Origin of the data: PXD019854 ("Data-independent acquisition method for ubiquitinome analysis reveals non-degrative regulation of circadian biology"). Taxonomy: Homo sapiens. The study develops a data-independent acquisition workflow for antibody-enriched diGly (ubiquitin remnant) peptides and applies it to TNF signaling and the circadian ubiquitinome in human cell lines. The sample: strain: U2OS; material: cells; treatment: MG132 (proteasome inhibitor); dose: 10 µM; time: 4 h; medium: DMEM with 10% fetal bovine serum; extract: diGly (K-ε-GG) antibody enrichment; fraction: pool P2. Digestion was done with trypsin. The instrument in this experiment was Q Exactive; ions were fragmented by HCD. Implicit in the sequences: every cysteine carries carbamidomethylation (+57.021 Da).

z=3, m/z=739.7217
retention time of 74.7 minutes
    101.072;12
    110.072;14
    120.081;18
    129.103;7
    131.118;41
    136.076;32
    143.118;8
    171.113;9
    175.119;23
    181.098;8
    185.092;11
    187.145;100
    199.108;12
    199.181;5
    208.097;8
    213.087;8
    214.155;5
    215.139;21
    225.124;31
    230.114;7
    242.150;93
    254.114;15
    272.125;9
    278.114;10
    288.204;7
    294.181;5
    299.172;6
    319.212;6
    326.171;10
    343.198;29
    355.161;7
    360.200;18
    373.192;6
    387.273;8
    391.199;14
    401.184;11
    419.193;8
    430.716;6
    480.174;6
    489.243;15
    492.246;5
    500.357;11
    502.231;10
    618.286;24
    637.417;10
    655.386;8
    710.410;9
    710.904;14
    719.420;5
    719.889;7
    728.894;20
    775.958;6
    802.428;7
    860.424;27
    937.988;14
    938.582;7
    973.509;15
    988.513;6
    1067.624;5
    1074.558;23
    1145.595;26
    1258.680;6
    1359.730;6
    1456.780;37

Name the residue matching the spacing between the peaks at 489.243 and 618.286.
The step is 129.043; glutamate (E) has residue mass 129.043 and matches it.

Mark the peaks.
175.119 [y1]; 360.200 [y3]; 489.243 [y4]; 618.286 [y5]; 860.424 [y6]; 430.716 [y6^2]; 973.509 [y7]; 1074.558 [y8]; 1145.595 [y9]; 1258.680 [y10]; 1359.730 [y11]; 1456.780 [y12]; 728.894 [y12^2]; 802.428 [y13^2]; 937.988 [y16^2]; 988.513 [y17^2]; 242.150 [b2]; 343.198 [b3]; 719.889 [y12-H2O^2]; 225.124 [b2-NH3]; 326.171 [b3-NH3]; 214.155 [a2]; 171.113 [internal-TP-CO]; 181.098 [internal-TP-H2O]; 185.092 [internal-PS]; 187.145 [internal-TL-CO]; 199.108 [internal-TP]; 215.139 [internal-TL]; 230.114 [internal-QT]; 254.114 [internal-PSS-H2O]; 272.125 [internal-PSS]; 419.193 [internal-PSSF]; 101.072 [imm Q]; 120.081 [imm F]

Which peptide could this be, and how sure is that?
LQTPSSFPTLATLK[+114.0429]EEGQR
Chance of being right: 99%
Alternatives: nothing close